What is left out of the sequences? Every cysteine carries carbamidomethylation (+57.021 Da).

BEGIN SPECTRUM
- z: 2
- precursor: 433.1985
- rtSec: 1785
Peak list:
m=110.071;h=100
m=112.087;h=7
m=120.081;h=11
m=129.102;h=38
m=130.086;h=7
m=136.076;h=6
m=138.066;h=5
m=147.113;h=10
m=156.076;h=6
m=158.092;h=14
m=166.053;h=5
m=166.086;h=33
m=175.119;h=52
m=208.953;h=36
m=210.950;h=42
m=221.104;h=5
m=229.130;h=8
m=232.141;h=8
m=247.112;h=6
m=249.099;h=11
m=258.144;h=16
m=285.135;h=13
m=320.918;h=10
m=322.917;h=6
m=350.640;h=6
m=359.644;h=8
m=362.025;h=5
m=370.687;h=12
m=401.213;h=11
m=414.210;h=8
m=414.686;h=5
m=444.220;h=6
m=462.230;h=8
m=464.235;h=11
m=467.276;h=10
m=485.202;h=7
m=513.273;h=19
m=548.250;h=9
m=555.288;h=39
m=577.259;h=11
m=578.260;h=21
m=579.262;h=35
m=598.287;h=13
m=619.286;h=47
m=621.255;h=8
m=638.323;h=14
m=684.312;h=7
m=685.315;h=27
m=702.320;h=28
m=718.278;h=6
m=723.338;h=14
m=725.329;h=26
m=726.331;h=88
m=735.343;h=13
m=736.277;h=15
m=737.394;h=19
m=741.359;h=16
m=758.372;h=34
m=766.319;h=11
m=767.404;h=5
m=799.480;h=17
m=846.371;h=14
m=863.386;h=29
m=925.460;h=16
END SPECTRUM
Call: VM(ox)AM(ox)PER 90%
Mods: oxidation on M2 and oxidation on M4
Theoretical neutral mass: 864.3834 Da
Error: -1.1 ppm
Matched intensity: 19%
Cleavages seen: 5 of 6
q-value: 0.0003
Neutral mass: 864.382 Da
Assigned peaks: [(112.09, "imm R-NH3"), (158.09, "y1-NH3"), (175.12, "y1"), (247.11, "b2"), (401.21, "y3"), (548.25, "y4"), (555.29, "y5-CH4SO"), (619.29, "y5"), (702.32, "y6-CH4SO"), (766.32, "y6")]

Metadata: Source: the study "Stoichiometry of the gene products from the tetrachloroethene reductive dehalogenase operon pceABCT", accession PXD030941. The protease used was trypsin. For these measurements the instrument was Orbitrap Exploris 480.